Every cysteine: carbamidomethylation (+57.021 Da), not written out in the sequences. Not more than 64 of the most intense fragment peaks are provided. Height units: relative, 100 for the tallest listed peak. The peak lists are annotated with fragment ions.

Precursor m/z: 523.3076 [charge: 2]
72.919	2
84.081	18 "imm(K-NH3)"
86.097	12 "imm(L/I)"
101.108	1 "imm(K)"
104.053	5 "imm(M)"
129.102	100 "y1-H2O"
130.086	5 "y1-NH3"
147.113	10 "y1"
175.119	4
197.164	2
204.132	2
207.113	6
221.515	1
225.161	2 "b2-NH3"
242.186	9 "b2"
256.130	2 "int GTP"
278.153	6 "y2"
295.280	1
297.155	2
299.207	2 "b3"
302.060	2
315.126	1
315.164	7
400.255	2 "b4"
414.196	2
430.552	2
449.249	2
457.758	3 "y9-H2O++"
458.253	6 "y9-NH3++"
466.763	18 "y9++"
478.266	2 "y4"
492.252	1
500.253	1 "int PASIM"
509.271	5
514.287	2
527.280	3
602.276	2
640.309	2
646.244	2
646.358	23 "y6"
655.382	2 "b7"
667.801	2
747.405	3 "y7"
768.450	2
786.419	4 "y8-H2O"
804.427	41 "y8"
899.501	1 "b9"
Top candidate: LKGTPASIMK - very strong, 99%
Molecular formula: C46H84N12O13S | Calculated mass: 1044.6002 Da | Error: +0.5 ppm | Explained intensity: 83% | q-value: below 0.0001 | Order taken from the database: P5-A6

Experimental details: The sample analysed here came from Bacillus atrophaeus ATCC 9372. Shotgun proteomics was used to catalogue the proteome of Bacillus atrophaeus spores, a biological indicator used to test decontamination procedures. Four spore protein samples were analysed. Experimental condition: strain: ATCC 9372; material: spores; extract: SDS-PAGE single band, trypsin digest. enzyme=trypsin. Measurements were performed with Q Exactive HF as the instrument.